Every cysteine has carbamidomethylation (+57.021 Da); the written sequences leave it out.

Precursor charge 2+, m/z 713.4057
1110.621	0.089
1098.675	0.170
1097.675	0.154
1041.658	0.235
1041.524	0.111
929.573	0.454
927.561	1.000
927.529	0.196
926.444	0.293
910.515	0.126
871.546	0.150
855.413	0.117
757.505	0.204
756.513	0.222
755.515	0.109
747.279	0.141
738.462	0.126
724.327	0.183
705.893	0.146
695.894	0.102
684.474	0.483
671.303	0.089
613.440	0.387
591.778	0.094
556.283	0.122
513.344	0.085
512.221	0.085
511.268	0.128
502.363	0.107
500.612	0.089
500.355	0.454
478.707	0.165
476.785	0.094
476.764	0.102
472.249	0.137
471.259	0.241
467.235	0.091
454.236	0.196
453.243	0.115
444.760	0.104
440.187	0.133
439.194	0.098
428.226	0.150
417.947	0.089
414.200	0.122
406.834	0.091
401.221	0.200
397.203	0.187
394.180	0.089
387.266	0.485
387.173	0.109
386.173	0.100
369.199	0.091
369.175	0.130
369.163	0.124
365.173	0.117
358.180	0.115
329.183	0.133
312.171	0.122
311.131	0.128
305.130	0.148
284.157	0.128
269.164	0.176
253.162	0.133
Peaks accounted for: 387.266: y3; 500.355: y4; 613.440: y5; 684.474: y6; 755.515: y7; 927.561: y9; 1097.675: y11; 386.173: b5; 556.283: b7; 671.303: b8; 926.444: b11; 311.131: b4-H2O; 724.327: b9-H2O; 1098.675: y11 isotope
Ranked matches:
- AAADGLGDAALLIVR [0.99]
Modified residues: none
Precursor error: -1.3 ppm
Explained intensity: 37%
Backbone bonds with an ion: 9 of 14
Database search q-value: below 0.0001
Organism: Caulobacter vibrioides
Neutral mass: 1424.797 Da
Specificity: one end was not made by the enzyme
Residues whose order the peaks leave open: A1-D4, I13-R15

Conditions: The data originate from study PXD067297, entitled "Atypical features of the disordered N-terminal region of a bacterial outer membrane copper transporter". Source species: Caulobacter vibrioides NA1000. Conditions of this sample: strain: NA1000; medium: PYE. The digesting enzyme was trypsin. Recorded on timsTOF Pro.